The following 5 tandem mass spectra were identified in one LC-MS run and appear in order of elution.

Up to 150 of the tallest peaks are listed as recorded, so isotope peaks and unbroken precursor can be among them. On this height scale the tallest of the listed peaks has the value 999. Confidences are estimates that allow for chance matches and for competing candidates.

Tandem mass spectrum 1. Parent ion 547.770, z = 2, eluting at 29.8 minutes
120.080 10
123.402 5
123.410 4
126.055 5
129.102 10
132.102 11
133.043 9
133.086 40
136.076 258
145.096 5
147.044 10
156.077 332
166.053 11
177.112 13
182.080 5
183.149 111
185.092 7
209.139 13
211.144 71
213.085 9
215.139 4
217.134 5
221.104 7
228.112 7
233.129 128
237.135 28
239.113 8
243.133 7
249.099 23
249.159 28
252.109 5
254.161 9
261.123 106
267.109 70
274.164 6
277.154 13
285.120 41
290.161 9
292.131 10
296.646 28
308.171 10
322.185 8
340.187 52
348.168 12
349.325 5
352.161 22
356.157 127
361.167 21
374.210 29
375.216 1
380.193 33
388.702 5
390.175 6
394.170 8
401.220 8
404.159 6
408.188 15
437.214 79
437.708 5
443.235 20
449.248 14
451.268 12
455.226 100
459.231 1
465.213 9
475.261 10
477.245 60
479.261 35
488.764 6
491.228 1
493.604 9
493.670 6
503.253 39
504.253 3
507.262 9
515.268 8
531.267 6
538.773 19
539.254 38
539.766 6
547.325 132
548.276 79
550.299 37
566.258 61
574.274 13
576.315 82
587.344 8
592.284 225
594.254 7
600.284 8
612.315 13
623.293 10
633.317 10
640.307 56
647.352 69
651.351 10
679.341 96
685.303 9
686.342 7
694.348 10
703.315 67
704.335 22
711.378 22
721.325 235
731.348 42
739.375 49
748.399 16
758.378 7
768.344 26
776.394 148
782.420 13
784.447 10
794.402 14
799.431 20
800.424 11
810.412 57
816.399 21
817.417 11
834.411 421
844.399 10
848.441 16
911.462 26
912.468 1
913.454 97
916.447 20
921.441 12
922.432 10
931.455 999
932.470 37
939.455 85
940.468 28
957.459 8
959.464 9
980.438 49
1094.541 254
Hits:
1. YPLEHVAEH 99%
Formula: C50H71N13O15
Bond coverage: 8 of 8
Protein match: Transcription factor HIVEP2 (HIVEP2, P31629)
Organism: Homo sapiens
Peak assignments:
ion	m/z
y1 +H	156.077
y2 +E	285.120
y3 +A	356.157
y4 +V	455.226
y5 +H	592.284
y5^2+	296.646
y6 +E	721.325
y6^2+	361.167
y7 +L	834.411
y8 +P	931.455
b2 +YP	261.123
b3 +L	374.210
b4 +E	503.253
b5 +H	640.307
b6 +V	739.375
b7 +A	810.412
b8 +E	939.455
y2-H2O	267.109
y4-H2O	437.214
y5-H2O	574.274
y6-H2O	703.315
y6-H2O^2+	352.161
y7-H2O	816.399
y8-H2O	913.454
b8-H2O	921.441
a2	233.129
a5	612.315
a6	711.378
a7	782.420
a8	911.462
parent-NH3^2+	539.254
internal-PL-CO	183.149
internal-HV-CO	209.139
internal-PL	211.144
internal-LE-CO	215.139
internal-HV	237.135
internal-LE	243.133
internal-HVA	308.171
internal-PLE	340.187
internal-LEH	380.193
internal-PLEH	477.245
internal-LEHV	479.261
internal-PLEHV	576.315
internal-PLEHVA	647.352
imm(Y)	136.076
b3 isotope	375.216
b4 isotope	504.253
a8 isotope	912.468

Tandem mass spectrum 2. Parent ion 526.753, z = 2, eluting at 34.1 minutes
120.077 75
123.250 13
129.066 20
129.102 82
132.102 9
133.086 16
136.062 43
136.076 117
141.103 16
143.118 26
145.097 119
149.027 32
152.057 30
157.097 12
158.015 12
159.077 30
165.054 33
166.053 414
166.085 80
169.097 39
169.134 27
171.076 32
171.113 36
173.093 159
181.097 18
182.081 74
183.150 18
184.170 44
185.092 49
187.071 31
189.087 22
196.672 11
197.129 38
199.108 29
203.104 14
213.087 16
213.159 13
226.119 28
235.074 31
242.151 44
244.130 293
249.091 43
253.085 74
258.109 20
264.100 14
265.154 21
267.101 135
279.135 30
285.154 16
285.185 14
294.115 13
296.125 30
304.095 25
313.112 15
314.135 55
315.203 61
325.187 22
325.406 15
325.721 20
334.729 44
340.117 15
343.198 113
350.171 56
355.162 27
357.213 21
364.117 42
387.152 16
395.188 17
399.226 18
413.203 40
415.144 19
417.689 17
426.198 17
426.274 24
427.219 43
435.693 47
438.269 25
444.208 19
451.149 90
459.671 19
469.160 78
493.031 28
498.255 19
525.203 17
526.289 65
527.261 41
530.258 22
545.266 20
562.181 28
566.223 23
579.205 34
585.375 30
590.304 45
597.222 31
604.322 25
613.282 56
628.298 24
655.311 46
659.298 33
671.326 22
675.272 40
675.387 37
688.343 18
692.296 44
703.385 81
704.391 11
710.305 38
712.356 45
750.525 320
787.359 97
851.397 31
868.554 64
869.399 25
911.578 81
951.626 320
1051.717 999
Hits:
1. TAAVLQSDTM[Oxidation] 99%
Formula: C42H73N11O18S
Bond coverage: 7 of 9
Protein match: Acidic fibroblast growth factor intracellular-binding protein (FIBP, O43427)
Organism: Homo sapiens
Peak assignments:
ion	m/z
y1 +M[Oxidation]	166.053
y2 +T	267.101
y4 +SD	469.160
y5 +Q	597.222
y6 +L	710.305
b2 +TA	173.093
b3 +A	244.130
b4 +V	343.198
y2-CH4SO	203.104
y2-H2O	249.091
y3-H2O	364.117
y4-H2O	451.149
y5-H2O	579.205
y6-H2O	692.296
b3-H2O	226.119
b4-H2O	325.187
b5-H2O	438.269
a2	145.097
a4	315.203
internal-AAV	242.151
internal-LQSD	444.208

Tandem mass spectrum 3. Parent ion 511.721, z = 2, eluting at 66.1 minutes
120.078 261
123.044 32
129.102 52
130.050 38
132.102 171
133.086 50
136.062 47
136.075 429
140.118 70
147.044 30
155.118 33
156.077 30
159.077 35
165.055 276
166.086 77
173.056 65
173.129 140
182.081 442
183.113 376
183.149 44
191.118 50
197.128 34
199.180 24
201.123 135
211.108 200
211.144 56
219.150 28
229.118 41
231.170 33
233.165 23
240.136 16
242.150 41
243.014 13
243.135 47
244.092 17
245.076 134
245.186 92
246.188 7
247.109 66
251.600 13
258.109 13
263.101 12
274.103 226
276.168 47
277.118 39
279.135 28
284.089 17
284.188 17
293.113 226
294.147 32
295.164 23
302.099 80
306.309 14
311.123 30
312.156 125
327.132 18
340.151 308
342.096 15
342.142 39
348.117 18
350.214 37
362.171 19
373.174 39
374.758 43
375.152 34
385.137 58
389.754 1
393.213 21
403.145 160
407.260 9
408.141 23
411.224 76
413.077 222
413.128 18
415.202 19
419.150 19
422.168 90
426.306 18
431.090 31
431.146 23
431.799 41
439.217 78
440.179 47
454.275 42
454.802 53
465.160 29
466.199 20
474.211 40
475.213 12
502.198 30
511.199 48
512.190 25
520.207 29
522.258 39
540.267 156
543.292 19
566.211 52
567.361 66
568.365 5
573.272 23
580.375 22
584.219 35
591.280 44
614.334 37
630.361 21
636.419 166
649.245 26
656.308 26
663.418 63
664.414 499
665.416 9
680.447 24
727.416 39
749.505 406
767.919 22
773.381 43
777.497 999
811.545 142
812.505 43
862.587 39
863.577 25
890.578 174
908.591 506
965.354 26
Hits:
1. [Gln->pyro-Glu]-QVEVTGDEY 99%
Formula: C44H63N9O19
Bond coverage: 6 of 8
Protein match: Large ribosomal subunit protein uL18 (RPL5, P46777)
Organism: Homo sapiens
Peak assignments:
ion	m/z
y1 +Y	182.081
y2 +E	311.123
y5 +TGD	584.219
b2 +[Gln->pyro-Glu]-QV	211.108
b3 +E	340.151
b4 +V	439.217
b5 +T	540.267
y2-H2O	293.113
y3-H2O	408.141
y4-H2O	465.160
y5-H2O	566.211
b5-H2O	522.258
a2	183.113
a3	312.156
a4	411.224
internal-TGD	274.103
internal-GDE-H2O	284.089
internal-GDE	302.099
internal-VTGD	373.174
internal-TGDE	403.145
imm(Y)	136.075

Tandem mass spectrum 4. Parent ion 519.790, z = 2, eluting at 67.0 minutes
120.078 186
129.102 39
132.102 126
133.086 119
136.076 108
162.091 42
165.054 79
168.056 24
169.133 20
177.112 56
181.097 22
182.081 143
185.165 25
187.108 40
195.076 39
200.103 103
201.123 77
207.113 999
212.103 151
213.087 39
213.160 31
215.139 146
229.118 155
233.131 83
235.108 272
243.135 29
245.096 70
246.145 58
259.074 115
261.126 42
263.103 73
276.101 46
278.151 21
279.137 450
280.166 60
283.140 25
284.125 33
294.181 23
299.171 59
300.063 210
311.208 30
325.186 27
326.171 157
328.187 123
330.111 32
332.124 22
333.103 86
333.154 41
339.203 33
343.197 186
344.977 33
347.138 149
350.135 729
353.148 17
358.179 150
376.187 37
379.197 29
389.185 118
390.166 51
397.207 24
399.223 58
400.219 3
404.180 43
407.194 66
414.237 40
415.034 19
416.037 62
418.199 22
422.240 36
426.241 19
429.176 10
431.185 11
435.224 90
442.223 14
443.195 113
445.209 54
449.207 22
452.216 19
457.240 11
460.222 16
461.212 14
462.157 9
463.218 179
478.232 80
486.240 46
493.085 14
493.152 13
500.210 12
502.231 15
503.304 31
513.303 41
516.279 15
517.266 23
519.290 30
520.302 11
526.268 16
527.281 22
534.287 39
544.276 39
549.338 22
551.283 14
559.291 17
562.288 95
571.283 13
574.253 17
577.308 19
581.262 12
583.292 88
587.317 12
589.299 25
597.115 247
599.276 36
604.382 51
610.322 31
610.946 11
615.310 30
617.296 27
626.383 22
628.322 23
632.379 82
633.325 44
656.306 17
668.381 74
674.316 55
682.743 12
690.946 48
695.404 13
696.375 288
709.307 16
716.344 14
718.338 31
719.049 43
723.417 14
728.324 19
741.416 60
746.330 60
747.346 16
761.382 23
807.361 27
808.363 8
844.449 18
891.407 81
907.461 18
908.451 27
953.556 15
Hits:
1. M[Oxidation]PLPAGLPNL 90%
Formula: C47H79N11O13S
Bond coverage: 7 of 9
Protein match: Golgi reassembly-stacking protein 2 (GORASP2, Q9H8Y8)
Organism: Homo sapiens
Peak assignments:
ion	m/z
y1 +L	132.102
y2 +N	246.145
y3 +P	343.197
y5 +GL	513.303
b2 +M[Oxidation]P	245.096
b3 +L	358.179
b5 +PA	526.268
b6 +G	583.292
b7 +L	696.375
y2-NH3	229.118
y3-H2O	325.186
y3-NH3	326.171
b2-CH4SO	181.097
b3-CH4SO	294.181
b6-CH4SO	519.290
b7-CH4SO	632.379
a7	668.381
Another precursor seems to contribute: SFDLVAQM[Oxidation]I/2 at m/z 520.26, with b2 235.108, y2 279.137, b3 350.135, y3 407.194, b4 463.218, y4 478.232, b5 562.288, b6 633.325, b7 761.382

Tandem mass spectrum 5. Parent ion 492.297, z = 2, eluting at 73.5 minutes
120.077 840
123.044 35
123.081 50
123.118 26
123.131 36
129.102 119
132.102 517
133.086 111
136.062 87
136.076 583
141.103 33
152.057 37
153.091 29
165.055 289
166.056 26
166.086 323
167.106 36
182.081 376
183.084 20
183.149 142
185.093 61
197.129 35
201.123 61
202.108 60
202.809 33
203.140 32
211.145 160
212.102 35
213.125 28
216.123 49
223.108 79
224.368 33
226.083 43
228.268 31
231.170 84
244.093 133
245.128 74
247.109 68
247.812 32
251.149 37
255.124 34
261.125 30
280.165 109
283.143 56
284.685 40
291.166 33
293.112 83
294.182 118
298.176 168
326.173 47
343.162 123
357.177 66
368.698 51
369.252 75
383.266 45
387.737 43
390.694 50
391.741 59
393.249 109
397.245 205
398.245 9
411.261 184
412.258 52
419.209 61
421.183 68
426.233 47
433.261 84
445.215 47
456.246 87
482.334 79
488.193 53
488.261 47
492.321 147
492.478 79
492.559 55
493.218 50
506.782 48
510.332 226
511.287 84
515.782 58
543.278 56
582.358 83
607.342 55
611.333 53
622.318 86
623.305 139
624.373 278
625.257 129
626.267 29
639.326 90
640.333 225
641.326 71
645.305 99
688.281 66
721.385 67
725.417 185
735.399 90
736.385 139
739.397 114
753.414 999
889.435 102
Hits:
1. LPSIVNEVL 99%
Formula: C45H78N10O14
Bond coverage: 7 of 8
Protein match: Prohibitin-2 (PHB2, Q99623)
Organism: Homo sapiens
Peak assignments:
ion	m/z
y1 +L	132.102
y2 +V	231.170
b2 +LP	211.145
b3 +S	298.176
b4 +I	411.261
b5 +V	510.332
b6 +N	624.373
b7 +E	753.414
y4-H2O	456.246
b3-H2O	280.165
b4-H2O	393.249
b6-NH3	607.342
b7-H2O	735.399
b7-NH3	736.385
a2	183.149
a4	383.266
a5	482.334
a7	725.417
internal-VNE	343.162
internal-PSIV	397.245
internal-PSIVN	511.287
internal-PSIVNE	640.333
internal-PSIV isotope	398.245

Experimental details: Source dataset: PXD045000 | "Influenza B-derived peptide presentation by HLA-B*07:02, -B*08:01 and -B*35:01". Sample from Homo sapiens. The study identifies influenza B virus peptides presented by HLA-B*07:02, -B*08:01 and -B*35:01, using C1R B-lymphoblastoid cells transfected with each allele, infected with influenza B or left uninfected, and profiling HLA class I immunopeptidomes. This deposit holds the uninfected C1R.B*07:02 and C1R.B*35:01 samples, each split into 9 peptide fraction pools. Recorded for this sample: strain: C1R.B*35:01; material: B-lymphoblastoid cells; genotype: transfected with HLA-B*35:01; treatment: uninfected; extract: HLA class I peptides immunopurified with W6/32 antibody; fraction: pool 2. The peptides went into the measurement without being digested by a protease. Which instrument? Q Exactive.